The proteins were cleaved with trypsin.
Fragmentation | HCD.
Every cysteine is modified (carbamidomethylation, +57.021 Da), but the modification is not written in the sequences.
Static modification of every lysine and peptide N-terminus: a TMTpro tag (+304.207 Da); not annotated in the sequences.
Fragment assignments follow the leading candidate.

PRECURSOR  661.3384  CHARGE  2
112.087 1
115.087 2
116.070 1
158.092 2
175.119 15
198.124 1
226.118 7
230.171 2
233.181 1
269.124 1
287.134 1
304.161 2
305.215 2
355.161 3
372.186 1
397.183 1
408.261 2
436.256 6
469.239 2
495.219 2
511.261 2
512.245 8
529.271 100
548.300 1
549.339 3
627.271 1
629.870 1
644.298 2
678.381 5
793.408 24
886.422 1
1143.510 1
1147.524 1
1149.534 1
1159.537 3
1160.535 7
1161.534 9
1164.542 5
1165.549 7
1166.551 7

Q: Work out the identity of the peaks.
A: 175.119 [y1], 304.161 [y2], 529.271 [y4], 644.298 [y5], 886.422 [y7], 436.256 [b1], 549.339 [b2], 678.381 [b3], 793.408 [b4], 158.092 [y1-NH3], 287.134 [y2-NH3], 511.261 [y4-H2O], 512.245 [y4-NH3], 627.271 [y5-NH3], 408.261 [a1], 198.124 [PQ-CO internal], 226.118 [PQ internal], 355.161 [PQE internal], 112.087 [Imm-R-NH3], 305.215 [intact tag]

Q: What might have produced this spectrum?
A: MLEDPQER [confident]

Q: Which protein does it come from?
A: Probable ATP-dependent RNA helicase DDX23 (DDX23, Q9BUQ8), residues 205 to 212.